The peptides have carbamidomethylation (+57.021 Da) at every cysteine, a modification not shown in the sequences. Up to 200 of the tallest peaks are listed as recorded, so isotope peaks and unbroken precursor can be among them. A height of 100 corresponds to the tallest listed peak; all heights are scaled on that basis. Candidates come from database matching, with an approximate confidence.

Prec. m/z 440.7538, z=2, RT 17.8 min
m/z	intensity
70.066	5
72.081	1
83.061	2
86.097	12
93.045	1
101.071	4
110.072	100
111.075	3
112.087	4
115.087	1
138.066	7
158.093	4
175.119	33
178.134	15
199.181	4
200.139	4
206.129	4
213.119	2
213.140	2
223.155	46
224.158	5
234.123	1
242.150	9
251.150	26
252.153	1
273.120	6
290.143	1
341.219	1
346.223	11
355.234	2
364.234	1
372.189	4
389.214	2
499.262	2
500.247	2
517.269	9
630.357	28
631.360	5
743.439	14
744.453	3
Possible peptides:
  HLIQVDR | 99%
Mods: none
Precursor mass error: +0.5 ppm
Intensity explained: 87%
Bonds covered: 6 of 6
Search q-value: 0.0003
Measured neutral mass: 879.493 Da
Residues the ladder does not order: none
Peaks accounted for: 175.119 is y1; 290.143 is y2; 389.214 is y3; 517.269 is y4; 630.357 is y5; 743.439 is y6; 251.150 is b2; 364.234 is b3; 158.093 is y1-NH3; 273.120 is y2-NH3; 372.189 is y3-NH3; 499.262 is y4-H2O; 500.247 is y4-NH3; 346.223 is b3-H2O; 223.155 is a2; 242.150 is internal-IQ; 341.219 is internal-IQV; 355.234 is internal-LIQ; 72.081 is imm(V); 86.097 is imm(L/I); 101.071 is imm(Q); 110.072 is imm(H); 112.087 is imm(R-NH3); 111.075 is imm(H) isotope; 224.158 is a2 isotope; 252.153 is b2 isotope; 631.360 is y5 isotope

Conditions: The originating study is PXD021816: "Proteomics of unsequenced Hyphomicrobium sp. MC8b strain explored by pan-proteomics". The sample originates from Hyphomicrobium sp. MC8b. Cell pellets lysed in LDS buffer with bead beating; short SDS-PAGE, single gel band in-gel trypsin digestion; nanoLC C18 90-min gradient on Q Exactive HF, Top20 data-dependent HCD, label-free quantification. Experimental condition: strain: MC8b; material: cells; medium: mineral minimal medium; time: exponential phase; genome: PRJEB40967. Proteins were digested with trypsin. The instrument was Q Exactive HF.